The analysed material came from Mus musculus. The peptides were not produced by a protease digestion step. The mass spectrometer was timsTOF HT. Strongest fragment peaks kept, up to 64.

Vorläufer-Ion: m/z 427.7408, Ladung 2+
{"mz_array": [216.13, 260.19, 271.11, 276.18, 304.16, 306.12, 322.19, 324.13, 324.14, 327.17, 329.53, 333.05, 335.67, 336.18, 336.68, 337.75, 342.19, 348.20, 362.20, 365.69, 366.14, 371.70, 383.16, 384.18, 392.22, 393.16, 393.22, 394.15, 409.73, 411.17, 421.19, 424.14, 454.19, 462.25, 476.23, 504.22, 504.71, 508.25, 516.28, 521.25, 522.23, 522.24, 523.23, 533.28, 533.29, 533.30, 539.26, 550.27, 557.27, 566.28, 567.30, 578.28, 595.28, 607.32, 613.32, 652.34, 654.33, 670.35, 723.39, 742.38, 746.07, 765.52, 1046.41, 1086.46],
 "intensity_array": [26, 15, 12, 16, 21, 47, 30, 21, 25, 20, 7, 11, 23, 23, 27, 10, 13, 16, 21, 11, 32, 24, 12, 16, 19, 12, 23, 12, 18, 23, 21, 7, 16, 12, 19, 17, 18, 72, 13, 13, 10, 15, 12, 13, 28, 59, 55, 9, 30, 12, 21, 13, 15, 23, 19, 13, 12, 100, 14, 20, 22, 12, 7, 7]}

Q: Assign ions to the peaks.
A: y2 (260.19) | b3 (322.19) | internal HAD (324.13) | y6-NH3²⁺ (327.17) | y6²⁺ (335.67) | b7²⁺ (362.20) | y7²⁺ (392.22) | b4 (393.22) | y4 (462.25) | b5 (508.25) | y5 (533.29) | b6 (595.28) | y6-H2O (652.34) | y6 (670.35) | b7 (723.39)

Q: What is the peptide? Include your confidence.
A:
* AIHADSKL 99%